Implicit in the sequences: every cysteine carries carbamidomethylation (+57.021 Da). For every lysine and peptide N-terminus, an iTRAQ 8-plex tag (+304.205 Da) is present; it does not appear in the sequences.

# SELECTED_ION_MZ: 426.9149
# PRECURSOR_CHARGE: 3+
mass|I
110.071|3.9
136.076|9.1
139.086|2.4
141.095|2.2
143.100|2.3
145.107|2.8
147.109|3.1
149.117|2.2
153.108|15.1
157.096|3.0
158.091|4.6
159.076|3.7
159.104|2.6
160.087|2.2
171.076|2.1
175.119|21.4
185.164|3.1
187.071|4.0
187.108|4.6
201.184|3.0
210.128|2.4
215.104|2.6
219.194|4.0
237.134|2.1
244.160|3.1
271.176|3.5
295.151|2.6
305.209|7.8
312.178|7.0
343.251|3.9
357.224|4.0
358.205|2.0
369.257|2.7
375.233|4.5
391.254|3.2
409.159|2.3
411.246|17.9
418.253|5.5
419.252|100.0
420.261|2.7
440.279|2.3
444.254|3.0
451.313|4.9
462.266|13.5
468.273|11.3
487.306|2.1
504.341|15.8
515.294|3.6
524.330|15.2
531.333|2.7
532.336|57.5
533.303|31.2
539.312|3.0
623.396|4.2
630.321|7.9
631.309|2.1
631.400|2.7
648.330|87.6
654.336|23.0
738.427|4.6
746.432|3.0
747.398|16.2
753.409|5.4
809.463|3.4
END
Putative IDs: {"NIVDASSLR": "99%"}
Formula: C47[13C]7H95N16[15N]O18 | Error: -1.4 ppm | Matched intensity: 67% | Bonds covered: 7 of 8 | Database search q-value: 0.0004 | Protein: 40S ribosomal protein S26 (PTTT1_LOCUS31179, A0A8J9X8G4) | Location: 43-51 | Taxon: Phaeodactylum tricornutum | Order taken from the database: S7-L8
Matched peaks:
158.091 → y1-NH3
159.076 → internal-AS
175.119 → y1
187.071 → internal-DA
187.108 → internal-VD-CO
215.104 → internal-VD
271.176 → y2-NH3
305.209 → tag ion
357.224 → y3-H2O
358.205 → y3-NH3
375.233 → y3
391.254 → a1
419.252 → b1
444.254 → y4-H2O
462.266 → y4
504.341 → a2
515.294 → y5-H2O
532.336 → b2
533.303 → y5
630.321 → y6-H2O
631.309 → y6-NH3
631.400 → b3
648.330 → y6
746.432 → b4
747.398 → y7

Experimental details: Sample origin: Phaeodactylum tricornutum. The sample: material: cells. The peptides result from digestion with trypsin. The experiment used LTQ Orbitrap Velos as its mass spectrometer.